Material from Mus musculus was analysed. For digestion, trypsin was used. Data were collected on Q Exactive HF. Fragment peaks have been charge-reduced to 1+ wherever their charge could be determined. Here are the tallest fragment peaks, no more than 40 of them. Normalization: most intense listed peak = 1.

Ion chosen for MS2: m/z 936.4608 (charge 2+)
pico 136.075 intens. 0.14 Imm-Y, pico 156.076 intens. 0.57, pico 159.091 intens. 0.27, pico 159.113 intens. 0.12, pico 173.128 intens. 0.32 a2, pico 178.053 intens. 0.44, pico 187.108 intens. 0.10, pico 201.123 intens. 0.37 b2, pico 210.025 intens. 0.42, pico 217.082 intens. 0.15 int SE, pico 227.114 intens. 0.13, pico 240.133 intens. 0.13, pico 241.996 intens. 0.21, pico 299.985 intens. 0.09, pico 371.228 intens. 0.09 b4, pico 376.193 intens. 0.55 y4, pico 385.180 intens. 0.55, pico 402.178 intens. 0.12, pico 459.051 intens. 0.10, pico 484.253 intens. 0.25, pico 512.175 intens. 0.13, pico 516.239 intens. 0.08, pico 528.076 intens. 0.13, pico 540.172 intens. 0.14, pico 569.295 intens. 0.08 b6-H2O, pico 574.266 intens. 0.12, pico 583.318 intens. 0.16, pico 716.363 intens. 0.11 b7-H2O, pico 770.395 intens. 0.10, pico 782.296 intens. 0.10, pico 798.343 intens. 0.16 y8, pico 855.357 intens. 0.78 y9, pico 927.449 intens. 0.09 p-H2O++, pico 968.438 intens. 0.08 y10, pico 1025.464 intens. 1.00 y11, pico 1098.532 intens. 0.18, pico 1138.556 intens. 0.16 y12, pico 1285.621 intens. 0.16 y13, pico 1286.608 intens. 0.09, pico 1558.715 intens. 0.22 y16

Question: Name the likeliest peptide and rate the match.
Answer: TVIGSEFIGIGGSYDGSGR
Conf.: high, 99%

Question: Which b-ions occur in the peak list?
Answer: b2 and b4.

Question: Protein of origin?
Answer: Dipeptidase 3 (Dpep3, Q9DA79), residues 344 to 362.

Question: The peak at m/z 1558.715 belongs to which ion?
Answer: The peak at m/z 1558.715 comes from y16, that is, the last 16 residues (GSEFIGIGGSYDGSGR), charge 1+.

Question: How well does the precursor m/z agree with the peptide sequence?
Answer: The error is +0.5 ppm relative to the theoretical m/z of 936.4603.